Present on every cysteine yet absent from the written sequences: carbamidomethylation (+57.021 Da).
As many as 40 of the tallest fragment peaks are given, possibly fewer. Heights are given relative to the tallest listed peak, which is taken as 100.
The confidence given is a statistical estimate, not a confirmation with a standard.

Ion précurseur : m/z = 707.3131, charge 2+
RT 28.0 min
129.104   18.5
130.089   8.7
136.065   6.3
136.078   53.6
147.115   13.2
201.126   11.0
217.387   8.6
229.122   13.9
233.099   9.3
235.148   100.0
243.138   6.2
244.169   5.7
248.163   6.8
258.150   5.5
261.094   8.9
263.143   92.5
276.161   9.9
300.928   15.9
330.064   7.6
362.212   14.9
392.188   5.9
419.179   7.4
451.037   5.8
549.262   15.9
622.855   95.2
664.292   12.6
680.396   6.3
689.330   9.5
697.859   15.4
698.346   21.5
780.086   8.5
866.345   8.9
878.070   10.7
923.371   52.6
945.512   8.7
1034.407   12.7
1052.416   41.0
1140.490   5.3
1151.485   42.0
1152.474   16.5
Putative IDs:
#1 VYVEGSDDGTDEK (0.99)
Elemental formula: C58H88N14O27 | Bond coverage: 8 of 12 | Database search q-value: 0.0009 | From protein: DNA topoisomerase 1 (topA, A0A1D2KVS2) | Protein positions: 417-429
Marked peaks: [(235.148, "a(2)"), (263.143, "b(2)"), (136.078, "Imm-Y"), (923.371, "y(9)"), (1151.485, "y(11)"), (1052.416, "y(10)"), (129.104, "y(1)-H2O"), (549.262, "y(5)"), (362.212, "b(3)"), (229.122, "int(VE)"), (147.115, "y(1)"), (1034.407, "y(10)-H2O"), (664.292, "y(6)"), (201.126, "int(VE-CO)"), (276.161, "y(2)"), (866.345, "y(8)"), (130.089, "y(1)-NH3"), (392.188, "int(YVE)"), (258.150, "y(2)-H2O")]

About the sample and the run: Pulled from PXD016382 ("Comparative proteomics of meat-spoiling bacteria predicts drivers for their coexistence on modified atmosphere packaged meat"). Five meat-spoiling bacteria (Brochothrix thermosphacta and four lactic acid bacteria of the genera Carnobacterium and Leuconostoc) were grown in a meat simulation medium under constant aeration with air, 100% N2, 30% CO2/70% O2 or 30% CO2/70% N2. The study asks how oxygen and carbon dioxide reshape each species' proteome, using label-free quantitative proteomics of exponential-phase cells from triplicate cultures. Conditions of this sample: material: bacterial cells; medium: meat simulation medium; time: exponential growth phase. Digested with trypsin. Peptides were fragmented with HCD and the spectra were recorded on Q Exactive HF-X.